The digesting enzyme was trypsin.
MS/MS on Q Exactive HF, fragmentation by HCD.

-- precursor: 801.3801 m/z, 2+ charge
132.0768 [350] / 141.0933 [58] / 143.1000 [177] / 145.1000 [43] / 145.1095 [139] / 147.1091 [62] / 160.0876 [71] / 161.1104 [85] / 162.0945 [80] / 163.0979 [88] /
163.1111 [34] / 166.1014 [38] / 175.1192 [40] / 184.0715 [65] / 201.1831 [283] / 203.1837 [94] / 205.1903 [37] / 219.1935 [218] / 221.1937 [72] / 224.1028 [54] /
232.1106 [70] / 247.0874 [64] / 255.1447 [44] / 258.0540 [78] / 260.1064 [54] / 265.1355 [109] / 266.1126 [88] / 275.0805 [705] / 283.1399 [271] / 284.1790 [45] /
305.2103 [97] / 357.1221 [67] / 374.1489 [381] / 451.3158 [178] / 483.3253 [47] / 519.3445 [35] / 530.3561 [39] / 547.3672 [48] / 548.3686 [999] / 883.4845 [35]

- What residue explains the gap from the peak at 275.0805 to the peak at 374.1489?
  Spacing 99.0684 -> valine (V), residue mass 99.0684.

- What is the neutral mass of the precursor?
  1600.746 Da, i.e. (m/z − 1.00728) × 2.

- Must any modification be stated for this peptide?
  Yes, the peptide bears carbamidomethylation on C2 and an iTRAQ 8-plex tag on K11.

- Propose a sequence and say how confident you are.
  NC[Carbamidomethyl]VVDMGYDPK[iTRAQ8plex]
Chance of being right: 0.99
Other contenders: n/a

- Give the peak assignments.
  y1+ +K[iTRAQ8plex] (451.3158), y2+ +P (548.3686), y5+ +GYD (883.4845), b2+ +NC[Carbamidomethyl] (275.0805), b3+ +V (374.1489), y2-H2O+ (530.3561), b2-NH3+ (258.0540), b3-NH3+ (357.1221), a2+ (247.0874), internal C[Carbamidomethyl]V-CO (232.1106), internal C[Carbamidomethyl]V (260.1064), tag ion (305.2103)

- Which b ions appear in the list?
  b2 and b3.